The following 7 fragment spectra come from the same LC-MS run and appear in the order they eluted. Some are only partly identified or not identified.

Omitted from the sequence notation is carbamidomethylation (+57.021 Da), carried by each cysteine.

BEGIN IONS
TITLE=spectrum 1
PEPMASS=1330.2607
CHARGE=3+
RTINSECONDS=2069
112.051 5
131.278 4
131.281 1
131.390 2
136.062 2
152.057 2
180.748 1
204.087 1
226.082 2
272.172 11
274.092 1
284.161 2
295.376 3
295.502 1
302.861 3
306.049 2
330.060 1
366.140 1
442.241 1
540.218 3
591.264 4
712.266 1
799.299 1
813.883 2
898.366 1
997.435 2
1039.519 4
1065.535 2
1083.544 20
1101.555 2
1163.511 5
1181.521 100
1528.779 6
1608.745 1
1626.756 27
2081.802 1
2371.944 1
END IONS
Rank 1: none found

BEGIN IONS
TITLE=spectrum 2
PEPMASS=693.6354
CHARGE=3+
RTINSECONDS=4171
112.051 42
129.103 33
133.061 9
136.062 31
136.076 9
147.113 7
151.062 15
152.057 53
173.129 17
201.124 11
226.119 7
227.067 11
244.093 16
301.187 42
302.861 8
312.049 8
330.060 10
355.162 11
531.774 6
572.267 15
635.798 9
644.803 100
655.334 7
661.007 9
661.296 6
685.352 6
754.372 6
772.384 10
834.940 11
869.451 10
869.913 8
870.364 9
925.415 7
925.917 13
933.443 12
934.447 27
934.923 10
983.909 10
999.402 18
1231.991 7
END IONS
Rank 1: ISEDSN[+0.9840]HGSAPLSLSS[+79.9663]DPGK
Chance of being right: 0.90
Runners-up: none in contention
Intensity explained: 26% | Order taken from the database: I1-S2, E3-A10, P11-L12, S13-D17, P18-G19
Fragment ions:
mz,ion
129.103,y1-H2O
147.113,y1
173.129,a2
201.124,b2
301.187,y3
572.267,y6-H3PO4
685.352,y7-H3PO4
772.384,y8-H3PO4
870.364,y8
999.402,b10

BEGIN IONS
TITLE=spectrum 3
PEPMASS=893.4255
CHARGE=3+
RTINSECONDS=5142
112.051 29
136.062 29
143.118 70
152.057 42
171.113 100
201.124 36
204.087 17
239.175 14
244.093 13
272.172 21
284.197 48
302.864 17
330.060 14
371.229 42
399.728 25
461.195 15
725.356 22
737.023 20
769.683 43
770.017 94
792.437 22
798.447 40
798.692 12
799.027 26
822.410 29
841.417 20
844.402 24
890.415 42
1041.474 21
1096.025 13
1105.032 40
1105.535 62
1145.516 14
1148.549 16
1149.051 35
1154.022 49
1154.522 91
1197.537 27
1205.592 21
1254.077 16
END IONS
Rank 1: AVLSPESSIYTTASAKT[+79.9663]PPRS[+79.9663]PEK with an M+1 precursor
Chance of being right: 0.30
Runners-up: AVLSPESSIY[+79.9663]TTASAKTPPRS[+79.9663]PEK with an M+1 precursor, 0.10; AVLSPES[+79.9663]SIYTTASAKTPPRS[+79.9663]PEK with an M+1 precursor, 0.05; AVLSPESS[+79.9663]IYTTASAKTPPRS[+79.9663]PEK with an M+1 precursor, 0.05
The site of the modification is ambiguous.
Fragment ions under the best match:
mz,ion
143.118,a2
171.113,b2
284.197,b3
371.229,b4
792.437,y7-H3PO4
798.692,y21+++
799.027,y21+++ 13C
890.415,y7
1105.032,y20-H3PO4++
1105.535,y20-H3PO4++ 13C
1145.516,y20-NH3++
1148.549,y21-H3PO4++
1149.051,y21-H3PO4++ 13C
1154.022,y20++
1154.522,y20++ 13C
1197.537,y21++
1254.077,y22++

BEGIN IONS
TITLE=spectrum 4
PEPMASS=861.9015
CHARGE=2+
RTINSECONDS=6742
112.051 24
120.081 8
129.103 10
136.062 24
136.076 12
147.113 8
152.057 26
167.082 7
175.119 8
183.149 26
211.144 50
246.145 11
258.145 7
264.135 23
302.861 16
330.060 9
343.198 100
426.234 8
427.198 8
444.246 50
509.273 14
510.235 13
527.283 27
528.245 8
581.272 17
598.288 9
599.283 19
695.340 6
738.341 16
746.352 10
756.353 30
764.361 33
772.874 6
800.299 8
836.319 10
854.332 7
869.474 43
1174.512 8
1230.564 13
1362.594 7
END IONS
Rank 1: SNT[+79.9663]PTSSVPSAAVTPLN
Chance of being right: 0.30
Runners-up: SNTPTS[+79.9663]SVPSAAVTPLN, 0.20; SNTPTSS[+79.9663]VPSAAVTPLN, 0.15; SNTPT[+79.9663]SSVPSAAVTPLN, 0.15
The site of the modification is ambiguous.
Fragment ions under the best match:
mz,ion
246.145,y2
343.198,y3
426.234,y4-H2O
444.246,y4
527.283,int(PSAAVT)
756.353,b8-H3PO4
836.319,b8-H2O
854.332,b8
869.474,y9
1362.594,b14-H2O

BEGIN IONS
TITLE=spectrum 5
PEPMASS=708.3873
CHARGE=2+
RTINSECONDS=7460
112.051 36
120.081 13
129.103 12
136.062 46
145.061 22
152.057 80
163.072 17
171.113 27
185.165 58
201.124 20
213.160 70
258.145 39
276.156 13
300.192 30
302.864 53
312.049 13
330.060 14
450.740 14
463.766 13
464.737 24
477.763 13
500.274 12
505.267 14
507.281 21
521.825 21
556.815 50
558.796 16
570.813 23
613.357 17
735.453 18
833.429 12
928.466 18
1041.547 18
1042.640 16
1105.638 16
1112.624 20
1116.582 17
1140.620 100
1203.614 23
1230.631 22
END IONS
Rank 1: VLSPLRS[+79.9663]PPLIGS
Chance of being right: 0.90
Runners-up: none in contention
Intensity explained: 55% | Order taken from the database: V1-L2, P4-S7, P8-L10, G12-S13
Fragment ions:
mz,ion
145.061,y2-H2O
163.072,y2
171.113,int(IG)
185.165,a2
201.124,int(LS)
213.160,b2
258.145,y3-H2O
276.156,y3
300.192,b3
505.267,b9-H2O++
521.825,b10-H3PO4++
558.796,y10++
570.813,b10++
735.453,b7-H3PO4
833.429,b7
1042.640,b10-H3PO4
1105.638,y11-H3PO4
1112.624,a10
1116.582,y10
1140.620,b10
1203.614,y11

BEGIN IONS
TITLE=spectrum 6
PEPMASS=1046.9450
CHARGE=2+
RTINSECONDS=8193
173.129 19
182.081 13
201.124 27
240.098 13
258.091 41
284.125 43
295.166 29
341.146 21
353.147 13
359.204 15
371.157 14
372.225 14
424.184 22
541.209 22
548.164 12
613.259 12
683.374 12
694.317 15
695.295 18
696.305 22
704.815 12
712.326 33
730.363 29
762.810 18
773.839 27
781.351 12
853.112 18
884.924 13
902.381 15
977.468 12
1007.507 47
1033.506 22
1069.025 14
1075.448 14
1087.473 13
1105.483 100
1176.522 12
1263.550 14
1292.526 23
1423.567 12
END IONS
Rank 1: QGSPDQVS[+79.9663]PVSEMTSTSLY
Chance of being right: 0.85
Runners-up: none in contention
Intensity explained: 22% | Order taken from the database: Q1-Q6, S8-V10, S11-S17
Fragment ions:
mz,ion
182.081,y1
295.166,y2
341.146,int(PDQ)
353.147,b4-NH3
613.259,b6
694.317,b7-H2O
695.295,b7-NH3
712.326,b7
781.351,b8-H3PO4
977.468,b10-H3PO4
1075.448,b10

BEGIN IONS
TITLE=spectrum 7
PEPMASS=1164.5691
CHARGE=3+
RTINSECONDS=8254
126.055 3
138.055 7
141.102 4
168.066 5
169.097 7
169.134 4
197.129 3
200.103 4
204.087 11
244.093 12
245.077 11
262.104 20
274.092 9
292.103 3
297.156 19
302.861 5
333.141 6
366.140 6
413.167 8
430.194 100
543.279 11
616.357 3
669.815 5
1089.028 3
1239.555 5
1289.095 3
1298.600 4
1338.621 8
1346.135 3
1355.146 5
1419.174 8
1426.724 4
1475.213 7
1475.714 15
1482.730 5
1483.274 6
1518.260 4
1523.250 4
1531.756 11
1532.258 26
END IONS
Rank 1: VPPPRS[+79.9663]PQAQEAPVNIDEGLTGCTIQLLPAQD
Chance of being right: 0.60
Runners-up: none in contention
Fragment ions:
mz,ion
141.102,int(AP-CO)
169.097,int(AP)
169.134,a2
197.129,b2
200.103,int(QA)
244.093,y2-H2O
245.077,y2-NH3
262.104,y2
297.156,int(PQA)
333.141,y3
413.167,y4-NH3
430.194,y4
543.279,y5
616.357,b6-H3PO4
669.815,b12++
1289.095,b24-H2O++
1338.621,b12
1346.135,b25-NH3++
1475.213,b27++
1475.714,b27++ 13C
1523.250,b28-NH3++
1531.756,b28++
1532.258,b28++ 13C

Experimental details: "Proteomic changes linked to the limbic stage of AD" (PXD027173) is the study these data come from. The sample derives from Homo sapiens. The peptides result from digestion with trypsin. Run on Q Exactive HF, fragmented with HCD.